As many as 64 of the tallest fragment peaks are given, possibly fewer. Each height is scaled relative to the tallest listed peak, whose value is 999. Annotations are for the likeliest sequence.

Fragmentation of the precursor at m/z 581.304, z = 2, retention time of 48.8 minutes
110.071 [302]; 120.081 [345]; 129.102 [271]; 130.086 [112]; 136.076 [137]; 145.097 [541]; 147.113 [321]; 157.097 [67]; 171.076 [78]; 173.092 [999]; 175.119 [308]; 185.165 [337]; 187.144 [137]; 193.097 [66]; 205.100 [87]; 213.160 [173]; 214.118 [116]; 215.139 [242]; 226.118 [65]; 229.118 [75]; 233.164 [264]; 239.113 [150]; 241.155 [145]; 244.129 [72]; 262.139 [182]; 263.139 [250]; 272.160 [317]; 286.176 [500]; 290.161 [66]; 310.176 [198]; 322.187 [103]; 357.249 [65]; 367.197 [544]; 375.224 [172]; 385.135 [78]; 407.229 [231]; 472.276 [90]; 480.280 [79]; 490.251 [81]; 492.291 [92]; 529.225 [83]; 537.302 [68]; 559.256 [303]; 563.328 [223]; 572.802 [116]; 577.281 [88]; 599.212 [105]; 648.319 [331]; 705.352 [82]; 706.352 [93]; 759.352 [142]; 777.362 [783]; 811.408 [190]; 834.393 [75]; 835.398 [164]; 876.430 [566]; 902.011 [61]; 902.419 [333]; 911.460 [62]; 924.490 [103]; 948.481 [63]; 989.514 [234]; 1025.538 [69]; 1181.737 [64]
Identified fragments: y1 at 147.113 | y2 at 262.139 | y3 at 375.224 | y4 at 490.251 | y5 at 577.281 | y6 at 648.319 | y7 at 777.362 | y8 at 876.430 | y9 at 989.514 | b2 at 173.092 | b3 at 286.176 | y1-H2O at 129.102 | y1-NH3 at 130.086 | y2-H2O at 244.129 | y7-H2O at 759.352 | a2 at 145.097
Putative peptide: TALVEASDLDK (confidence 99%)
Theoretical neutral mass: 1160.5925 Da | Matched intensity: 42% | Cleavages seen: 9 of 10 | Protein: Monooxygenase involved in coenzyme Q (Ubiquinone) biosynthesis (A0A0F7SY52) | Location: 61-71 | Taxon: Phaffia rhodozyma | Stretches of unproven order: T1-A2

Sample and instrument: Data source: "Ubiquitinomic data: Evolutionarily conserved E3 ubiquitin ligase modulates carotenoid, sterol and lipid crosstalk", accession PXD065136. Derived from Phaffia rhodozyma. The sample was digested using trypsin. Instrument used: Q Exactive HF-X. Fragmentation used: HCD.